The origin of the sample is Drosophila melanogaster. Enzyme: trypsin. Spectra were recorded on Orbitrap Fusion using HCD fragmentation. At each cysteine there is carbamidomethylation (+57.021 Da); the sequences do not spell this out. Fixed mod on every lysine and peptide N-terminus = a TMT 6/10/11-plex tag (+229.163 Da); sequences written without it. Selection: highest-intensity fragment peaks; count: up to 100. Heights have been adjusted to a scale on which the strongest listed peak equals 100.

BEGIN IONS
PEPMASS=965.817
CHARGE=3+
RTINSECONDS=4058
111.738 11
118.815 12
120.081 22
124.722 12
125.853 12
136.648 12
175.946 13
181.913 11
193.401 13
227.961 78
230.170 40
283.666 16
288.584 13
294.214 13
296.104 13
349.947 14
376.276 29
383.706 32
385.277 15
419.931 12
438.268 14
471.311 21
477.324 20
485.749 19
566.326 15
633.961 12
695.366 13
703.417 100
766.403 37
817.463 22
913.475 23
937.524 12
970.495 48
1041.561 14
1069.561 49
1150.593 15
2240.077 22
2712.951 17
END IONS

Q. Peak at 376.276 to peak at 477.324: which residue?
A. The residue mass of threonine (T) is 101.048, which matches the gap of 101.048.

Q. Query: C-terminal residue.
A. Lysine (K)

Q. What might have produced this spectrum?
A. HAQEAFGVTSTCGGLDAFNPETK (prob. 99%)

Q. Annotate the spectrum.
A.
120.081  F immonium
230.170  intact tag
283.666  b3++
376.276  y1
383.706  b5++
438.268  b2
477.324  y2
485.749  b7++
566.326  b3
695.366  b4
703.417  y4
766.403  b5
817.463  y5
913.475  b6
970.495  b7
1041.561  a8
1069.561  b8
1150.593  y8

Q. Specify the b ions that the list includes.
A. b2, b3, b4, b5, b6, b7 and b8.

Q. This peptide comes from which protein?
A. Eukaryotic translation initiation factor 3 subunit J (eIF3j, Q7K550), residues 111 to 133.

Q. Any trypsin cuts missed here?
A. There are none.